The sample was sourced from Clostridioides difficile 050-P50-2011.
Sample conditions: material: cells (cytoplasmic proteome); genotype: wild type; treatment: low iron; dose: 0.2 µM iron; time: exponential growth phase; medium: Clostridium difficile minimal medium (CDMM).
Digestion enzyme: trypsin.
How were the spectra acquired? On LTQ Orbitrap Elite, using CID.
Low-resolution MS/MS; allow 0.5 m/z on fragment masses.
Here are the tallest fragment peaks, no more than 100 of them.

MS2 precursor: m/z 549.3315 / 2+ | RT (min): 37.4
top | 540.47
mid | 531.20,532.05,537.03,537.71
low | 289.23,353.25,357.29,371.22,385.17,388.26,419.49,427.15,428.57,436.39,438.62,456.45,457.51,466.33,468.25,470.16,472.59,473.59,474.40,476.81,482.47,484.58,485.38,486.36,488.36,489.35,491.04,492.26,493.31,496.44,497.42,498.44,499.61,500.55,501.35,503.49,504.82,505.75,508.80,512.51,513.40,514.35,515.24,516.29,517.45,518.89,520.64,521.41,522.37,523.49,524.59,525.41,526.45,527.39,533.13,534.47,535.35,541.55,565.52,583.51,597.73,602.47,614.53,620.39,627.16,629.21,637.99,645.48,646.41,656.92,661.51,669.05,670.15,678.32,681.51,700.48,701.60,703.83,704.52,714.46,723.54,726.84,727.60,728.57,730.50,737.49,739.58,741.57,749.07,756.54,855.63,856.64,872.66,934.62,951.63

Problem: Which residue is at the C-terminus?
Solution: Lysine (K)

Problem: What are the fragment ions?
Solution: 357.29 = y3, 484.58 = b4, 485.38 = b4 iso1, 540.47 = p-H2O++, 614.53 = y5, 723.54 = b6-H2O, 727.60 = y6, 728.57 = y6 iso1, 741.57 = b6, 855.63 = y7, 934.62 = b8-NH3, 951.63 = b8

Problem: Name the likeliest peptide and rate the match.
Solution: ELQLKEPIK, 0.99

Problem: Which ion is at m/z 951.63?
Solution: m/z 951.63 represents b8, namely the first 8 residues (ELQLKEPI), charge 1+.

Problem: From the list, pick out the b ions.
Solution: b4, b6 and b8.